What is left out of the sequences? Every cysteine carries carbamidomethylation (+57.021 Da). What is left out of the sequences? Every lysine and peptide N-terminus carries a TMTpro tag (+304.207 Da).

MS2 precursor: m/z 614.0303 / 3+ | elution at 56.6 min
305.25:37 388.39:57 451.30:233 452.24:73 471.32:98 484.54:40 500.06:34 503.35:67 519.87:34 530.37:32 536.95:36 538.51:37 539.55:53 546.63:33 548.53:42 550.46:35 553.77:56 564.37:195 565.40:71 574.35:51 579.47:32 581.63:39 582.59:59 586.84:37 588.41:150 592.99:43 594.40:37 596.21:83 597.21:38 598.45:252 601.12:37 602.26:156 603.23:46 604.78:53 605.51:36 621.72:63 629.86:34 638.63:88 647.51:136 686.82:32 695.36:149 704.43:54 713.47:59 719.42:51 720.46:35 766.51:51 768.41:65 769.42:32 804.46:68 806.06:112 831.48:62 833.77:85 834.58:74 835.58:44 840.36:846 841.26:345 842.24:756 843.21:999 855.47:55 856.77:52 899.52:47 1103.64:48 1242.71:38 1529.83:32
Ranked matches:
1) KGFGEDFK, probability 0.99
Theoretical neutral mass: 1839.0712 Da; Protein's organism: Homo sapiens; Neutral mass: 1839.069 Da; Order not shown by the fragments: G2-F3
Annotation:
- 451.30: y1
- 452.24: y1 isotope
- 471.32: b3^2
- 500.06: b4^2
- 564.37: b5^2
- 598.45: y2
- 695.36: b7^2 or y3-H2O
- 713.47: y3
- 766.51: a2
- 842.24: y4
- 899.52: y5
- 1103.64: y7
- 1242.71: b6

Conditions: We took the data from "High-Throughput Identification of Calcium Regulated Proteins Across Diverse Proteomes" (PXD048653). The sample was taken from Homo sapiens. Conditions of this sample: strain: HEK293T; material: cell lysate, soluble fraction after heating; treatment: thermal gradient 42-62 °C (PISA); fraction: 2. Protease: trypsin. Run on Orbitrap Eclipse, fragmented with CID. Fragment tolerance: 0.5 m/z.